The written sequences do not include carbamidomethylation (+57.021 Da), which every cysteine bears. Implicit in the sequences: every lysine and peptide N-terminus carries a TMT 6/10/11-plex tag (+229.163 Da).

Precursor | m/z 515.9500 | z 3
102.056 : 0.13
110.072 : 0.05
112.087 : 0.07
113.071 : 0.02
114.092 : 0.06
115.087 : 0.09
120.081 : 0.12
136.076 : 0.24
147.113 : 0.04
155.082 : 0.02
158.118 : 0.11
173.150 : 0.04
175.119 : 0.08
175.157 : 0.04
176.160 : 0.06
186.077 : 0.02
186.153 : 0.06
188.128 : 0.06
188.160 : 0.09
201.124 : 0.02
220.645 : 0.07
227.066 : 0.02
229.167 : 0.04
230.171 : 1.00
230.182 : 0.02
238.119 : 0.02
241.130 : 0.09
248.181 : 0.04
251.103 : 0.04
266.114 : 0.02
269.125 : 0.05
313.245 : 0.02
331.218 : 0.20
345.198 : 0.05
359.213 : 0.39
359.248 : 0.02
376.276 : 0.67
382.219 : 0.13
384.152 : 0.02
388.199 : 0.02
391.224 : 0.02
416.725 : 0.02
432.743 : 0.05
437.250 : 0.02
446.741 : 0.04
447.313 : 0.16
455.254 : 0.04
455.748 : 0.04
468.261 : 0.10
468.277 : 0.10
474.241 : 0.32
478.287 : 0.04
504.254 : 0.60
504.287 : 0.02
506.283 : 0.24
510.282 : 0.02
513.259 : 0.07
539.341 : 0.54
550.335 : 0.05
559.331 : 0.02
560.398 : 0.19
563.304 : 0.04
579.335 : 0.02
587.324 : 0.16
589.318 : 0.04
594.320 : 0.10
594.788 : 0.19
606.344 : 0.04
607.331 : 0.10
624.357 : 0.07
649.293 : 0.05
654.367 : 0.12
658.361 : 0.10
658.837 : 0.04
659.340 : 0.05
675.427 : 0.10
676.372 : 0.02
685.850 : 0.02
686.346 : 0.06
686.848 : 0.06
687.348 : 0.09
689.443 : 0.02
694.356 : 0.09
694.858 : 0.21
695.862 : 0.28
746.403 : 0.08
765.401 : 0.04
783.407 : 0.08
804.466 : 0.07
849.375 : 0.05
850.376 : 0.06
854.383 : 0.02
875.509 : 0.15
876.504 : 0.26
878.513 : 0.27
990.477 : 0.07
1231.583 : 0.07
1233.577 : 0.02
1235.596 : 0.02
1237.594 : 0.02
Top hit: EFTREDYK (prob. 0.99)
Precursor mass error: +2.7 ppm
Organism: Mus musculus
Annotated peaks: [(102.056, "immonium E"), (112.087, "immonium R-17"), (120.081, "immonium F"), (136.076, "immonium Y"), (230.171, "tag ion"), (331.218, "a1"), (359.213, "b1"), (359.248, "y1-17"), (376.276, "y1"), (382.219, "b4^2"), (446.741, "b5^2"), (478.287, "a2"), (504.254, "b6^2"), (506.283, "b2"), (539.341, "y2"), (579.335, "a3"), (589.318, "b3-18"), (594.320, "y7^2"), (607.331, "b3"), (654.367, "y3"), (746.403, "b4-17"), (765.401, "y4-18"), (783.407, "y4"), (990.477, "b6-17")]

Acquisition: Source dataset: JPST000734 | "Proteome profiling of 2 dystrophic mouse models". Organism of origin: Mus musculus. Sample details: strain: C57BL/6 background; material: tibialis anterior muscle; health: mixed: healthy and Duchenne muscular dystrophy models; time: 16 weeks of age; multiplexed genotypes: wild type, mdx, mdx52 (3 mice each); fraction: IEF fraction 57. Proteins were cut into peptides with trypsin. Note that the data were acquired on Q Exactive with HCD fragmentation.